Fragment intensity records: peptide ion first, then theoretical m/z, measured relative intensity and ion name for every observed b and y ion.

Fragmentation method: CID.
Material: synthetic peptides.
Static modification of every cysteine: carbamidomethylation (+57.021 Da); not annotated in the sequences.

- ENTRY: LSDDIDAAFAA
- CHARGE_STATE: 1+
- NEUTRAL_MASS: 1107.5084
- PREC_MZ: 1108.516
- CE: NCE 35
# m/z  I(rel)  ion
431.177  40  b4
544.261  20  b5
565.262  20  y6
659.288  70  b6
730.325  100  b7
793.373  20  y8
801.362  400  b8
908.400  20  y9
948.431  839  b9
1019.468  999  b10

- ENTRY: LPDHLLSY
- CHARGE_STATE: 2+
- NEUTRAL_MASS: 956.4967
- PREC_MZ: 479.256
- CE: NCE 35
# m/z  I(rel)  ion
182.081  490  y1
211.144  20  b2
269.113  729  y2
326.171  10  b3
345.203  20  b6²⁺
382.197  80  y3
388.719  130  b7²⁺
422.714  320  y7²⁺
463.230  60  b4
495.281  20  y4
576.314  220  b5
632.340  10  y5
689.398  999  b6
747.367  50  y6
776.430  500  b7
844.420  160  y7

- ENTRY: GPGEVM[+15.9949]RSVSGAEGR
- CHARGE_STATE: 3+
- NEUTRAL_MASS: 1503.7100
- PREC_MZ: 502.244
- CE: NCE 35
# m/z  I(rel)  ion
155.081  40  b2
212.103  30  b3
216.614  10  y4²⁺
232.140  70  y2
288.640  50  y6²⁺
341.146  100  b4
361.183  60  y3
372.179  50  b7²⁺
415.695  80  b8²⁺
432.220  80  y4
440.214  60  b5
459.741  70  y9²⁺
465.229  470  b9²⁺
489.242  270  y5
533.259  210  y10²⁺
537.256  30  b11²⁺
572.774  50  b12²⁺
576.274  999  y6
582.793  450  y11²⁺
587.249  20  b6
637.296  70  b13²⁺
647.314  140  y12²⁺
665.806  20  b14²⁺
675.825  739  y13²⁺
743.350  20  b7
762.374  20  y8
830.383  30  b8
929.451  40  b9

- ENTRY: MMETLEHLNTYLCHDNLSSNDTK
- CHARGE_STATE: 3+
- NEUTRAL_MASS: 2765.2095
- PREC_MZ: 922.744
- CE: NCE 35
# m/z  I(rel)  ion
326.151  20  y6²⁺
363.187  20  y3
392.131  30  b3
477.230  20  y4
493.179  30  b4
564.262  50  y5
565.757  80  y10²⁺
606.263  30  b5
645.773  60  y11²⁺
651.294  130  y6
682.305  10  b11²⁺
702.315  70  y12²⁺
735.305  40  b6
738.847  10  b12²⁺
764.378  60  y7
783.846  100  y13²⁺
818.862  20  b13²⁺
834.370  80  y14²⁺
872.364  90  b7
878.421  190  y8
887.391  90  b14²⁺
891.392  270  y15²⁺
944.905  130  b15²⁺
947.934  180  y16²⁺
985.448  120  b8
993.448  210  y9
1001.926  110  b16²⁺
1016.463  539  y17²⁺
1058.469  180  b17²⁺
1080.984  450  y18²⁺
1099.491  50  b9
1101.984  50  b18²⁺
1130.507  180  y10
1137.526  230  y19²⁺
1145.500  30  b19²⁺
1188.050  280  y20²⁺
1200.539  50  b10
1202.522  80  b20²⁺
1252.572  230  y21²⁺
1260.035  999  b21²⁺
1290.538  120  y11
1310.559  100  b22²⁺
1318.092  30  y22²⁺
1363.602  60  b11
1403.622  50  y12
1476.686  90  b12
1566.685  20  y13
1636.717  50  b13

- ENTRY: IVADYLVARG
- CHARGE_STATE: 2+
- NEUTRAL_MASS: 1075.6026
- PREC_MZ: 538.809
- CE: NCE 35
# m/z  I(rel)  ion
213.160  200  b2
232.140  50  y2
284.197  40  b3
303.178  140  y3
397.214  20  y7²⁺
399.224  70  b4
402.246  190  y4
432.732  20  y8²⁺
482.267  40  y9²⁺
501.293  999  b9²⁺
515.330  190  y5
562.287  90  b5
675.371  120  b6
678.393  100  y6
774.440  90  b7
793.420  120  y7
845.477  70  b8
864.457  889  y8
963.526  30  y9

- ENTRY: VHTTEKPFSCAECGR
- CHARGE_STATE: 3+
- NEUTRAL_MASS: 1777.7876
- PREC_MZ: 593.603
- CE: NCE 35
# m/z  I(rel)  ion
220.119  45  b4²⁺
237.135  236  b2
338.182  22  b3
392.171  34  y3
521.214  22  y4
542.221  56  y9²⁺
568.273  22  b5
606.268  56  y10²⁺
670.790  22  y11²⁺
721.314  258  y12²⁺
752.281  22  y6
771.837  999  y13²⁺
774.334  11  b13²⁺
839.313  34  y7
840.367  11  y14²⁺
1083.435  56  y9

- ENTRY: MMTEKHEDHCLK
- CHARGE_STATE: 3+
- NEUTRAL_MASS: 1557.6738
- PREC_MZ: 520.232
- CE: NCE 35
# m/z  I(rel)  ion
263.088  60  b2
279.147  20  y4²⁺
336.660  20  y5²⁺
364.136  10  b3
401.182  20  y6²⁺
420.228  20  y3
469.711  60  y7²⁺
493.179  90  b4
501.705  90  b8²⁺
533.759  50  y8²⁺
557.286  90  y4
570.234  20  b9²⁺
598.280  30  y9²⁺
648.804  999  y10²⁺
650.249  140  b10²⁺
672.313  30  y5
706.791  90  b11²⁺
714.324  500  y11²⁺
801.356  40  y6
938.415  20  y7

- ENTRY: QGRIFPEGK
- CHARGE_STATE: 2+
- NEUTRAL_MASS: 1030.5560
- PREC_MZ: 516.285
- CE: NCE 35
# m/z  I(rel)  ion
147.113  20  y1
186.087  70  b2
204.134  450  y2
215.618  10  y4²⁺
333.177  30  y3
342.188  30  b3
350.200  20  b6²⁺
414.722  10  b7²⁺
423.745  20  y7²⁺
430.230  420  y4
443.233  120  b8²⁺
452.256  30  y8²⁺
455.272  40  b4
577.298  50  y5
602.341  420  b5
690.382  30  y6
699.394  20  b6
828.436  999  b7
885.458  330  b8
903.505  110  y8

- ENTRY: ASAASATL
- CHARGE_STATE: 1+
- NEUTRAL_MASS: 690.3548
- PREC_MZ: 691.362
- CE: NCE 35
# m/z  I(rel)  ion
230.114  14  b3
233.150  29  y2
301.151  71  b4
388.183  143  b5
391.219  86  y4
459.220  856  b6
462.256  114  y5
533.293  143  y6
560.267  999  b7
620.325  14  y7